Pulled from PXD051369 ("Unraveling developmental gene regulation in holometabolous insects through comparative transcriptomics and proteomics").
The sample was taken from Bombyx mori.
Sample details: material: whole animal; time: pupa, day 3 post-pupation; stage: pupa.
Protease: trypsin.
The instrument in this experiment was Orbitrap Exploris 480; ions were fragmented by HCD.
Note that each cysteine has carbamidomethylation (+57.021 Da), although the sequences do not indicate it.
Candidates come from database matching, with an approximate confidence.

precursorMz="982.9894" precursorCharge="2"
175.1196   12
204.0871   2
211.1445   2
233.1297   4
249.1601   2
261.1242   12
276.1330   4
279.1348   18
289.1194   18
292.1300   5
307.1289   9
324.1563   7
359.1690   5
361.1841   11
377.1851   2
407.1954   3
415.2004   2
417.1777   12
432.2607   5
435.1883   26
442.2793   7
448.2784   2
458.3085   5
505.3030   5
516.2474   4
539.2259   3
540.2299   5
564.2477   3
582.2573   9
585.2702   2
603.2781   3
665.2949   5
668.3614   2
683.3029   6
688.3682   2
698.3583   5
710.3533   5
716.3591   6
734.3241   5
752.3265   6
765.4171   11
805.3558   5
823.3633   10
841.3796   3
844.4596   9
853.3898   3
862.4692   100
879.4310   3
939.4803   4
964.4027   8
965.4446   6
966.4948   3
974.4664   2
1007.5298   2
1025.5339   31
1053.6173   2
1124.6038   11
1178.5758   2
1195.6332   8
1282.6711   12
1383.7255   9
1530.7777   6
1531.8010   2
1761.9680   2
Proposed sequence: (ac)-TYQFTSAVYPPYGTSIK [85%]
Modifications: acetylation on the N-terminus
Elemental formula: C93H133N19O28
Monoisotopic mass: 1963.9567 Da
Precursor error: +3.8 ppm
Bonds covered: 12 of 16
Neutral mass: 1963.964 Da
Residues whose order the peaks leave open: T1-Y2, T14-K17
Peaks accounted for: 862.4692 is y8, 1025.5339 is y9, 435.1883 is b3, 279.1348 is a2, 289.1194 is b2-H2O, 261.1242 is internal-YP, 417.1777 is b3-H2O, 1282.6711 is y12, 1124.6038 is y10, 765.4171 is y7, 823.3633 is b7-H2O, 582.2573 is b4, 307.1289 is b2, 844.4596 is y8-H2O, 1383.7255 is y13, 1195.6332 is y11, 683.3029 is b5, 1530.7777 is y14, 752.3265 is b6-H2O, 505.3030 is y5, 665.2949 is b5-H2O, 292.1300 is internal-YQ, 516.2474 is internal-PPYGT, 276.1330 is internal-QF, 233.1297 is internal-YP-CO, 603.2781 is internal-PPYGTS, 564.2477 is b4-H2O, 841.3796 is b7, 407.1954 is a3, 974.4664 is p-NH3^2+, 415.2004 is internal-PPYG, 1007.5298 is y9-H2O, 377.1851 is internal-QFT, 668.3614 is y6, 448.2784 is y4